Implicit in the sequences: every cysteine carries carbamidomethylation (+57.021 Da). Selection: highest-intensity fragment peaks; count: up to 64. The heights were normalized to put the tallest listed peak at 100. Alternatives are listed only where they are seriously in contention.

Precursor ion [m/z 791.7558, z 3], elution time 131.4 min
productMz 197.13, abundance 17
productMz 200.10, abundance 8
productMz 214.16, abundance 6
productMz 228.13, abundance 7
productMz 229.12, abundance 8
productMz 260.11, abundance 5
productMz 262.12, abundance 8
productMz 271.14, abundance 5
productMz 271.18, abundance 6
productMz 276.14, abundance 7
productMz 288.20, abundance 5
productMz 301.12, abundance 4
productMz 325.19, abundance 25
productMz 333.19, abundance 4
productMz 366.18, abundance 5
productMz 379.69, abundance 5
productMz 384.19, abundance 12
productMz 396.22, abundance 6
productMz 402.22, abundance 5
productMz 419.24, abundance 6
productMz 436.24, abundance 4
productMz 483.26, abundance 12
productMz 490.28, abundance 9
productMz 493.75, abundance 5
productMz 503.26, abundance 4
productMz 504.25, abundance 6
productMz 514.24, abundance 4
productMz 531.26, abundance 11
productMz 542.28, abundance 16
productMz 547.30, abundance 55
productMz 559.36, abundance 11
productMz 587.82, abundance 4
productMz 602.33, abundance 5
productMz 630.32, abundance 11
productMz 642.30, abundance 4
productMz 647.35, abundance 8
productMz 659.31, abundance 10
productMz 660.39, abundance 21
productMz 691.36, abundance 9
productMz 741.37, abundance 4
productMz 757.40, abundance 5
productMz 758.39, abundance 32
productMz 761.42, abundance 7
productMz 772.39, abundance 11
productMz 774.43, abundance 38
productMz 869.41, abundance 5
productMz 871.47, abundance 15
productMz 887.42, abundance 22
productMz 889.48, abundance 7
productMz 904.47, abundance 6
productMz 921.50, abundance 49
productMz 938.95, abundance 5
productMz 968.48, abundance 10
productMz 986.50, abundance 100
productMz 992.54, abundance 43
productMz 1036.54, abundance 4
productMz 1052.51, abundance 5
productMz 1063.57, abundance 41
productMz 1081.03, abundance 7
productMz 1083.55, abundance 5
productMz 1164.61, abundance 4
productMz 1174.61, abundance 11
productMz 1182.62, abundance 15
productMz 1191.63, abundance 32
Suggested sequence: VPGTQFQLDPVQAAFNIGAMIR (probable, 95%)
Modified residues: none
Formula: C107H169N29O30S
Monoisotopic mass: 2372.2311 Da
Cleavages seen: 17 of 21
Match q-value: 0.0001
Order not shown by the fragments: V1-P2, G3-Q5, I21-R22
Assignments: 197.13 is b2+; 200.10 is int QA; 228.13 is int VQ; 229.12 is int LD; 260.11 is int GAM; 262.12 is int FN; 271.14 is int QAA; 271.18 is y2-NH3+; 276.14 is int QF; 288.20 is y2+; 325.19 is int PVQ; 384.19 is int PGTQ; 396.22 is int PVQA; 402.22 is y3-NH3+; 419.24 is y3+; 483.26 is b5+; 490.28 is y4+; 504.25 is int FQLD; 531.26 is int PGTQF; 547.30 is y5+; 602.33 is a6+; 630.32 is b6+; 659.31 is int PGTQFQ; 660.39 is y6+; 757.40 is y7-NH3+; 758.39 is b7+; 774.43 is y7+; 871.47 is b8+; 904.47 is y8-NH3+; 921.50 is y8+; 968.48 is b9-H2O+; 986.50 is b9+; 992.54 is y9+; 1063.57 is y10+; 1083.55 is b10+; 1164.61 is b11-H2O+; 1174.61 is y11-NH3+; 1182.62 is b11+; 1191.63 is y11+

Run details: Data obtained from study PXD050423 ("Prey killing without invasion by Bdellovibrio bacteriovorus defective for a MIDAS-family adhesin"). The sample: organism: Escherichia coli prey with Bdellovibrio bacteriovorus predator; strain: B. bacteriovorus HD100 Δbd0875 on E. coli S17-1; material: empty bdelloplasts enriched by Percoll gradient; genotype: predator deletion of bd0875 (MIDAS adhesin). Enzyme used for proteolysis: trypsin. Which instrument and fragmentation? Q Exactive and HCD.